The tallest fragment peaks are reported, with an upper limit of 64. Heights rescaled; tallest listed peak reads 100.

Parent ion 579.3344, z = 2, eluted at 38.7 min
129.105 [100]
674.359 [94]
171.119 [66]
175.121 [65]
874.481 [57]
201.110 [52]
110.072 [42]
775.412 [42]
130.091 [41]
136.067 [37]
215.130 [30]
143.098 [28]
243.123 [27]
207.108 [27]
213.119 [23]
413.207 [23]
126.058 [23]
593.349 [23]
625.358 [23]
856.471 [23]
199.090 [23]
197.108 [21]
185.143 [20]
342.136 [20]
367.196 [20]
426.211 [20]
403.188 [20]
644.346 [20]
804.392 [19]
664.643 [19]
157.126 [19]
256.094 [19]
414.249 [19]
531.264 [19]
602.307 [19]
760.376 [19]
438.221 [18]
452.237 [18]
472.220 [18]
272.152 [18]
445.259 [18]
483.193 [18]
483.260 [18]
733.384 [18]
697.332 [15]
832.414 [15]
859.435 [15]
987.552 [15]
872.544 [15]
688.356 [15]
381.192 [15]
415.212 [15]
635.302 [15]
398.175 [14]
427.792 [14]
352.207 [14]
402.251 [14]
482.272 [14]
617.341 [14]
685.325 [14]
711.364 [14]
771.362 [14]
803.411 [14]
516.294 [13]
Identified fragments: 175.121 (y1 +R); 402.251 (y4 +GLG); 617.341 (y7 +SGA); 674.359 (y8 +G); 775.412 (y9 +T); 874.481 (y10 +V); 987.552 (y11 +I); 856.471 (y10-H2O)
Peptide call: VAIVTGSGAGLGR (99%)
Modified residues: none
Chemical formula: C49H88N16O16
Precursor mass error: -1.9 ppm
Explained intensity: 20%
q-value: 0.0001
Source protein: Dehydrogenases with different specificities (Related to short-chain alcohol dehydrogenases) (Cgl0286, Q8NTM0)
Residues: 7-19
Taxon: Corynebacterium glutamicum
Observed mass: 1156.654 Da
Order not fixed by the main ion series: V1-A2, S7-A9, G10-G12

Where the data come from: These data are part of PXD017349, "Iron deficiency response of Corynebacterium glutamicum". Species of origin: Corynebacterium glutamicum ATCC 13032. Sample details: strain: ATCC 13032; genotype: wild type; material: cells; medium: glucose minimal medium; time: late exponential phase; treatment: regular iron; dose: 36 µM iron. Protease for the digest: trypsin. Measured on TripleTOF 6600.